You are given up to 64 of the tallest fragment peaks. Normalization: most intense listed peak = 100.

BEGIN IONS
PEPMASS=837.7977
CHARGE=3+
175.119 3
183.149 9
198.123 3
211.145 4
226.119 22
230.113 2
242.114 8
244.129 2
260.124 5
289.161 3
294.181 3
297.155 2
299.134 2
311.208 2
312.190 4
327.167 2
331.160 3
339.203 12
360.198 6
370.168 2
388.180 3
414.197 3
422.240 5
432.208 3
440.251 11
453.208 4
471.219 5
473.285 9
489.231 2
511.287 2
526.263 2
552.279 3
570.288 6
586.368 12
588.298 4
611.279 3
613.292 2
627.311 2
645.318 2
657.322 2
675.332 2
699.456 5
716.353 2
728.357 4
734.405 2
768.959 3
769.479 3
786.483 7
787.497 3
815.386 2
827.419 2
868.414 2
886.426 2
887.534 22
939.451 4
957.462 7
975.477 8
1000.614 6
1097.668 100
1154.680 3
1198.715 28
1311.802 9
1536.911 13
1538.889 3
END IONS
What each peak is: 1097.668 [y10] | 1198.715 [y11] | 887.534 [y8] | 226.119 [int(PQ)] | 1536.911 [y14] | 339.203 [int(PQI)] | 586.368 [y5] | 440.251 [int(PQIT)] | 1311.802 [y12] | 473.285 [y4] | 183.149 [int(PI-CO)] | 975.477 [b12] | 242.114 [b3-H2O] | 957.462 [b12-H2O] | 786.483 [y7] | 360.198 [y3] | 570.288 [b7-H2O] | 1000.614 [y9] | 471.219 [b6-H2O] | 699.456 [y6] | 260.124 [b3] | 211.145 [int(PI)] | 312.190 [int(ITP)] | 728.357 [b9-H2O] | 588.298 [b7] | 331.160 [b4] | 768.959 [y14²⁺] | 414.197 [b5-H2O] | 198.123 [int(PQ-CO)] | 289.161 [y2] | 175.119 [y1] | 432.208 [b5] | 294.181 [int(ITP-H2O)] | 489.231 [b6] | 657.322 [b8-H2O] | 886.426 [b11-H2O] | 230.113 [int(ATG)] | 244.129 [int(TAA)] | 297.155 [int(APQ)] | 327.167 [int(SAAP)] | 675.332 [b8] | 815.386 [b10-H2O]
Possible peptides:
1. STAATGVSASAAPQITPITSLLIANR (0.99)
PTMs: none | Chemical formula: C108H187N31O37 | Theoretical neutral mass: 2510.3704 Da | Error: +0.3 ppm | Explained intensity: 86% | Cleavages seen: 19 of 25 | Source protein: Methylcrotonoyl-CoA carboxylase subunit alpha (BJF96_g6294, A0A2J8FHI3) | Order not fixed by the main ion series: S1-A3, A9-A12, P13-Q14

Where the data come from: Species: Verticillium dahliae JR2. Recorded for this sample: strain: JR2; material: mycelium; medium: simulated xylem medium; time: 2 days; extract: GFP pull-down eluate. Protein cleavage by trypsin. The instrument used was Q Exactive HF. Processing: isotope clusters collapsed and converted to charge 1; other peaks left as measured.